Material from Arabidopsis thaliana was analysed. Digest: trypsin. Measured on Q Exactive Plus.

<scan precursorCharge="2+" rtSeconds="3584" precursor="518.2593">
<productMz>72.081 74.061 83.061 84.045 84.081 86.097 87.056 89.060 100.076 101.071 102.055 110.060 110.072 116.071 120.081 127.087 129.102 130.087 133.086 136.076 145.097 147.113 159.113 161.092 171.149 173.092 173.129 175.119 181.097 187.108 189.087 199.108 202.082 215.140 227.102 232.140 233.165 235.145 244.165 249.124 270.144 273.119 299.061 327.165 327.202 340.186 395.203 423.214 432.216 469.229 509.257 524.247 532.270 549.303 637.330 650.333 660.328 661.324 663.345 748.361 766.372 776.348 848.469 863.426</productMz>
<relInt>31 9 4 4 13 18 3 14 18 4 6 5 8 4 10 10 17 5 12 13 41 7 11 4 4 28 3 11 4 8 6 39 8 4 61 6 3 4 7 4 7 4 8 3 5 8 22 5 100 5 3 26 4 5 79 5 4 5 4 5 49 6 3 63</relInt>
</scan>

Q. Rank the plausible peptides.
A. ATPELEYGR, probability 99%

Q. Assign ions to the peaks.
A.
- T immonium, 74.061
- E-H2O immonium, 84.045
- L/I immonium, 86.097
- E immonium, 102.055
- Y immonium, 136.076
- a2, 145.097
- b2, 173.092
- y1, 175.119
- internal TP-H2O, 181.097
- internal TP, 199.108
- internal PE, 227.102
- y2, 232.140
- b3, 270.144
- internal PEL, 340.186
- y3, 395.203
- y7-H2O(2+), 423.214
- y7(2+), 432.216
- internal PELE, 469.229
- prec-H2O(2+), 509.257
- y4, 524.247
- y5, 637.330
- y6-H2O, 748.361
- y6, 766.372
- y7, 863.426

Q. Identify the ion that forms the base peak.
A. The m/z 432.216 peak is y7(2+), meaning the last 7 residues (PELEYGR), charge 2+.

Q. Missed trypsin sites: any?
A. The peptide contains none.